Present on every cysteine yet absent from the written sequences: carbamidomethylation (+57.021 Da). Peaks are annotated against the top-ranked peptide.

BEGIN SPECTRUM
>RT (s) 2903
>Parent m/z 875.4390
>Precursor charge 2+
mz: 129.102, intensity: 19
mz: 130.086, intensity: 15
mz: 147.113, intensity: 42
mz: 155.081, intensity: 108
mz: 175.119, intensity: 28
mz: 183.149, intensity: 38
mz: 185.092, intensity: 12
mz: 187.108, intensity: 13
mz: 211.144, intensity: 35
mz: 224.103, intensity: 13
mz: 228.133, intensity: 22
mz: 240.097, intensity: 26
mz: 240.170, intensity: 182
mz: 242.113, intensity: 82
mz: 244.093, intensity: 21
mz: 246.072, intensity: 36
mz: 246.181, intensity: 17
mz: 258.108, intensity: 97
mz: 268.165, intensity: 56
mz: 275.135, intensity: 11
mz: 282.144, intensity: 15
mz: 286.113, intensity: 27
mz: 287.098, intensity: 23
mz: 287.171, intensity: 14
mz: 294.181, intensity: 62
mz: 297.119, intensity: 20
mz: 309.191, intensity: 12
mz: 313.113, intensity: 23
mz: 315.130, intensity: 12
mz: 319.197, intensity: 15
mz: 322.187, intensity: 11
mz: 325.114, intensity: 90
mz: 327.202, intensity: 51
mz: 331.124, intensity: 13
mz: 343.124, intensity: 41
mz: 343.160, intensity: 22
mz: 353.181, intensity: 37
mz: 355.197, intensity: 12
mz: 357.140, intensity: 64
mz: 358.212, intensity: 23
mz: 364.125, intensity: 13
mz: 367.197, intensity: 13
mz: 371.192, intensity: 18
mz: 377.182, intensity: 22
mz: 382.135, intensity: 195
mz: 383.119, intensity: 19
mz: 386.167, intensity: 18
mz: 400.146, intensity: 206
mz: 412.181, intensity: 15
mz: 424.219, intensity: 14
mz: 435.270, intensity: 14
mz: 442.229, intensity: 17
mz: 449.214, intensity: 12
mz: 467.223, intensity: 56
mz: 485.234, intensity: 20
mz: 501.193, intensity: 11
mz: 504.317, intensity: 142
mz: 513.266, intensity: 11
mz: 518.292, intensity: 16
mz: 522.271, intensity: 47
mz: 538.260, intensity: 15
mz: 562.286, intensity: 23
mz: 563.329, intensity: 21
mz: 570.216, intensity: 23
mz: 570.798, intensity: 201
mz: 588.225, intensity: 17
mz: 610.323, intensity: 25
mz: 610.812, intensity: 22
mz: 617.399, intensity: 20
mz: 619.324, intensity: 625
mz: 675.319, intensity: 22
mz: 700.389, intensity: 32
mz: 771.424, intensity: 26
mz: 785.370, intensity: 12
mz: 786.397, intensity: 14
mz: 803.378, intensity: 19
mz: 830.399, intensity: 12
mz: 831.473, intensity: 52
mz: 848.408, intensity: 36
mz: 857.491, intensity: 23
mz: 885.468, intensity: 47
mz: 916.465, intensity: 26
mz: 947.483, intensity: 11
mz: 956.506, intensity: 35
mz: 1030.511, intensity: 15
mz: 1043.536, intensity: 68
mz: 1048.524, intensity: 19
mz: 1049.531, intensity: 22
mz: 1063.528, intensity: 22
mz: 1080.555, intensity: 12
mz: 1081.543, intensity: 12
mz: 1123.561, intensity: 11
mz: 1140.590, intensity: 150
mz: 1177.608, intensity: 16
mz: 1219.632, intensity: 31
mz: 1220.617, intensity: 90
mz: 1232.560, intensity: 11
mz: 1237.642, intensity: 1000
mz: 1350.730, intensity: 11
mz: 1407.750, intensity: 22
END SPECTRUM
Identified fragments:
y1 175.119
y2 322.187
y3 435.270
y4 563.329
y5 700.389
y6 771.424
y7 885.468
y8 956.506
y9 1043.536
y9 2+ 522.271
y10 1140.590
y10 2+ 570.798
y11 1237.642
y11 2+ 619.324
y12 1350.730
y13 1407.750
b2 246.072
b3 343.124
b4 400.146
y9-H2O 2+ 513.266
y10-NH3 1123.561
y10-NH3 2+ 562.286
y11-H2O 1219.632
y11-NH3 1220.617
y11-H2O 2+ 610.323
y11-NH3 2+ 610.812
b3-H2O 325.114
b4-H2O 382.135
a3 315.130
int(PG) 155.081
int(IP-CO) 183.149
int(SP) 185.092
int(IP) 211.144
int(SPG-H2O) 224.103
int(SPG) 242.113
int(PGI) 268.165
int(PPS) 282.144
int(PPSA) 353.181
int(SPGI) 355.197
int(PPSAN) 467.223
int(PPSANA) 538.260
Best candidate: [Carbamyl]-DSPGIPPSANAHQLFR (near certain, 99%)
Modified residues: carbamylation on the N-terminus; Calculated monoisotopic mass: 1748.8594 Da; Matched intensity: 69%; Taxon: Homo sapiens; Measured neutral mass: 1748.863 Da

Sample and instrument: Material from Homo sapiens was analysed. Sample details: clinical group: histologically normal; time: adult; material: CD4+ T cells; extract: basic reversed-phase peptide fractionation; method: basic reversed-phase fractionation, LTQ Orbitrap Elite; fraction: 10. Digest: trypsin. Fragmentation by HCD.